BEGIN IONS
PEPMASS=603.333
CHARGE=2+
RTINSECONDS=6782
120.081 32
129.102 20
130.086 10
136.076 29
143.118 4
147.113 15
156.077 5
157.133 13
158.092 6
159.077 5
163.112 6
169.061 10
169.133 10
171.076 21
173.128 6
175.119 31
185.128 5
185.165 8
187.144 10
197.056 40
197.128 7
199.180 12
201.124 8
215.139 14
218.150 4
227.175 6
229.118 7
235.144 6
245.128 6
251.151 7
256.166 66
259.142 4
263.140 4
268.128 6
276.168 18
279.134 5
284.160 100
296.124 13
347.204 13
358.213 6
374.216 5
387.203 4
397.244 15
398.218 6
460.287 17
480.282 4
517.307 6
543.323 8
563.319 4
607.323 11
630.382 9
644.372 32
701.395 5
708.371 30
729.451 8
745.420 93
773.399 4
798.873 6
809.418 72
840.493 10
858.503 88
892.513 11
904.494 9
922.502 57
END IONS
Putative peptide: [Acetyl]-GAILTTM[Oxidation]LATR (probable, 85%)
Share of listed intensity explained: 69% | Bonds covered: 9 of 10
Assignments: 284.160 -> b3, 745.420 -> y7-CH4SO, 858.503 -> y8-CH4SO, 809.418 -> y7, 256.166 -> a3, 922.502 -> y8, 644.372 -> y6-CH4SO, 175.119 -> y1, 708.371 -> y6, 171.076 -> b2, 276.168 -> y2, 460.287 -> y4, 397.244 -> b4, 215.139 -> int(LT), 157.133 -> int(AI-CO), 347.204 -> y3, 199.180 -> int(IL-CO), 607.323 -> y5, 187.144 -> int(LT-CO), 904.494 -> y8-H2O, 543.323 -> y5-CH4SO, 197.128 -> int(LT-H2O), 227.175 -> int(IL), 158.092 -> y1-NH3, 185.128 -> int(AI), 480.282 -> b5-H2O, 259.142 -> y2-NH3

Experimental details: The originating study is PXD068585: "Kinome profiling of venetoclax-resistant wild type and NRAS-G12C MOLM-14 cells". The sample material stems from Homo sapiens. Recorded for this sample: strain: MOLM-14; material: cells; genotype: NRAS G12C; extract: multiplexed kinase inhibitor bead enrichment. Peptides were produced with trypsin as the protease. Instrument used: Q Exactive HF. Fragmentation used: HCD.